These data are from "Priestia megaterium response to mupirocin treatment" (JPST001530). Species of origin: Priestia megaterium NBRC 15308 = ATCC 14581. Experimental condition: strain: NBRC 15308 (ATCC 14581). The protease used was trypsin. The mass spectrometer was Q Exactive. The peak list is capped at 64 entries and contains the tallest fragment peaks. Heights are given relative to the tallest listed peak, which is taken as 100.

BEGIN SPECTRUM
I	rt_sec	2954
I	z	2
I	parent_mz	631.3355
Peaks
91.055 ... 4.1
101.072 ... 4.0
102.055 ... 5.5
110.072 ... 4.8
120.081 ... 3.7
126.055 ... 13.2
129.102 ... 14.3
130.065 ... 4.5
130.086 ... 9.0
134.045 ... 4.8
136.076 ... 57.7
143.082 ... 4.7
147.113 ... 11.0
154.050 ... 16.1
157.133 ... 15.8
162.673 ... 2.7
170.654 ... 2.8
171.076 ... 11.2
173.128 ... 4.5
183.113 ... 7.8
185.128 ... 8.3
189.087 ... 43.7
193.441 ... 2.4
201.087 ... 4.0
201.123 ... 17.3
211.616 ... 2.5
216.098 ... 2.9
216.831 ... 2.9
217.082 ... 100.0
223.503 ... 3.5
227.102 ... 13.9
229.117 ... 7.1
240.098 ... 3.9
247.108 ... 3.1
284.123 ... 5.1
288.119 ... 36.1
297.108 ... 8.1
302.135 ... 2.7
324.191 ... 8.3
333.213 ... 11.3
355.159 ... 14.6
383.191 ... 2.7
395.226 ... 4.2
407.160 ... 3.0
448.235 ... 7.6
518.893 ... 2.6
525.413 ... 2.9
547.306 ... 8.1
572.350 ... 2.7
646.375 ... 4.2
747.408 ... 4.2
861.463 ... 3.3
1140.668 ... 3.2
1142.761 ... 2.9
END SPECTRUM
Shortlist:
1. SEALNTVVDSVK (99%)
Calculated monoisotopic mass: 1260.6561 Da | Precursor error: +0.2 ppm | Explained intensity: 59% | Bond coverage: 8 of 11 | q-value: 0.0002 | Protein's organism: Priestia megaterium | Stretches of unproven order: S1-E2, N5-T6, S10-V11
Ion assignments:
102.055 immonium E
129.102 y1-H2O
130.086 y1-NH3
147.113 y1
157.133 int AL-CO
173.128 int TV-CO
183.113 int TV-H2O
185.128 int AL
189.087 a2
201.087 int EA
201.123 int TV
216.098 int NT
217.082 b2
284.123 int VDS-H2O
288.119 b3
302.135 int VDS
333.213 y3
383.191 b4-H2O
448.235 y4
547.306 y5
646.375 y6
861.463 y8